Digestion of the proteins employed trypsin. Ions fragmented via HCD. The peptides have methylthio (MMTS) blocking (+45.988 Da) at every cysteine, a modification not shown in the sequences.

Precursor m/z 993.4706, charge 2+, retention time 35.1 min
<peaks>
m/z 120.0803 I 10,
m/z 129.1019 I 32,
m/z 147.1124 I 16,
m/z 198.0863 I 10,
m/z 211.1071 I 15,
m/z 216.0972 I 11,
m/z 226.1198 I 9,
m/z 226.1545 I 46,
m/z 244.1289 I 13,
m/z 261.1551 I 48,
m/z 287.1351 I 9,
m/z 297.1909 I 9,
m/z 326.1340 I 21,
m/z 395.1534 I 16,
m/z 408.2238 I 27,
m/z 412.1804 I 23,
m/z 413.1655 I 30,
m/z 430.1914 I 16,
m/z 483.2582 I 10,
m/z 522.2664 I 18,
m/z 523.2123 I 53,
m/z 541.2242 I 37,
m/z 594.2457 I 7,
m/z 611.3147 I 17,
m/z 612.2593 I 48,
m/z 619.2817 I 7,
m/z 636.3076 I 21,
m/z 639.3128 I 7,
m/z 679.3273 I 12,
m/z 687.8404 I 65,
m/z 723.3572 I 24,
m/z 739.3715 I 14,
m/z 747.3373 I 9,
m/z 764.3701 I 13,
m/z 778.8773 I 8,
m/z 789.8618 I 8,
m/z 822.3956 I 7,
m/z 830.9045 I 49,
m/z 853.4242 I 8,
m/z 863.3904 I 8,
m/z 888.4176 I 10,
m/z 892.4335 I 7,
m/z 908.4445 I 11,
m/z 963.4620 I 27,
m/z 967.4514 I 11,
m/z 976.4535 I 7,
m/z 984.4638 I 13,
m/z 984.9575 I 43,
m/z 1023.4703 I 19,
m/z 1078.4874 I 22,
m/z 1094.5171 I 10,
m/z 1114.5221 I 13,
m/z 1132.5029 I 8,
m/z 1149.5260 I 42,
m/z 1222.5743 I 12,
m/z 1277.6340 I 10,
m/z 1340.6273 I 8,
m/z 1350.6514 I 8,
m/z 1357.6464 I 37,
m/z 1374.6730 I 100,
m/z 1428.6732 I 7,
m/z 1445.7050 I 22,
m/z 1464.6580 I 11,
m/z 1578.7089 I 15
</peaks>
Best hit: LN[-17.0265]DSQAPKADAQQNNFNK
Chance of being right: 75%
Measured neutral mass: 1984.927 Da
Identified fragments: 1374.6730: y12 | 687.8404: y12 2+ | 523.2123: b5-H2O | 830.9045: y15 2+ | 261.1551: y2 | 612.2593: b6 | 226.1545: int. PK | 984.9575: p-NH3 2+ | 1149.5260: y10 | 541.2242: b5 | 1357.6464: y12-NH3 | 129.1019: y1-H2O | 413.1655: b4 | 963.4620: y8 | 408.2238: y3 | 723.3572: y13 2+ | 1078.4874: y9 | 1445.7050: y13 | 636.3076: y5 | 326.1340: b3 | 1023.4703: b10 | 522.2664: y4 | 611.3147: int. PKADAQ | 147.1124: y1 | 395.1534: b4-H2O | 211.1071: b2 | 1578.7089: b15 | 764.3701: y6 | 984.4638: p-H2O 2+ | 244.1289: y2-NH3 | 1222.5743: b12 | 679.3273: y12-NH3 2+ | 1464.6580: b14 | 216.0972: int. SQ | 908.4445: b9 | 198.0863: int. SQ-H2O | 483.2582: int. PKADA | 1094.5171: b11 | 888.4176: y16 2+ | 120.0803: F immonium | 747.3373: y6-NH3 | 297.1909: int. APK | 287.1351: int. SQA | 863.3904: b16 2+ | 778.8773: y14-NH3 2+ | 1132.5029: y10-NH3 | 789.8618: b15 2+ | 892.4335: y7 | 822.3956: y15-NH3 2+ | 594.2457: b6-H2O | 1428.6732: y13-NH3 | 639.3128: y11 2+ | 619.2817: y5-NH3